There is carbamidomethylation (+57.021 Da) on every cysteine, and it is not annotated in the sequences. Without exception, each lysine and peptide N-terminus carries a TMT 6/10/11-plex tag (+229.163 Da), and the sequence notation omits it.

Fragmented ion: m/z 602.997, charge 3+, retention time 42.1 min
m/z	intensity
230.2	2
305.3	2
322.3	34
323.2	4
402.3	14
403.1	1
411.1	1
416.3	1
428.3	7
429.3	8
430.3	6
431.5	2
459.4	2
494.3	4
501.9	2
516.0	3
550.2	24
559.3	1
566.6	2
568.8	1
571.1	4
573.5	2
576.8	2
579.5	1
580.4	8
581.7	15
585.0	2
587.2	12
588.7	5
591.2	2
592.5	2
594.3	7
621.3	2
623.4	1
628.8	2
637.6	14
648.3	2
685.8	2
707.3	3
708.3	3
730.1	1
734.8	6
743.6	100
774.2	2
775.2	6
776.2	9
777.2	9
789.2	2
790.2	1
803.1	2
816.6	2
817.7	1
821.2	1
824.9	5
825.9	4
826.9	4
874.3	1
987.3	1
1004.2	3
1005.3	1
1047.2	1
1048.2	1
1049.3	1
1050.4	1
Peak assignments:
743.6 b9^2
322.3 y2
637.6 b7^2
402.3 b3^2
580.4 b6^2
516.0 b5^2
459.4 b4^2
Suggested sequence: TKDNLENPDFR (99%)
Elemental formula: C73[13C]8H129N19[15N]2O25; Monoisotopic mass: 1805.9678 Da; Matched intensity: 46%; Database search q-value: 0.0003; From protein: 1-phosphatidylinositol 4,5-bisphosphate phosphodiesterase gamma-2 (PLCG2, P16885); Species: Homo sapiens; Neutral mass: 1805.969 Da; Stretches of unproven order: T1-D3, P8-D9, F10-R11

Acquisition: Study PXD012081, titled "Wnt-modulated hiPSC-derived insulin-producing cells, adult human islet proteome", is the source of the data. organism=Homo sapiens. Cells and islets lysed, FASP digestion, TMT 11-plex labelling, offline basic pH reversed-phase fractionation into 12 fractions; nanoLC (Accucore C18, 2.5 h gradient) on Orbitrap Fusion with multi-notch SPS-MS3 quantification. Cleavage enzyme: trypsin. These are CID spectra acquired on Orbitrap Fusion. Low-resolution MS/MS; allow 0.5 m/z on fragment masses.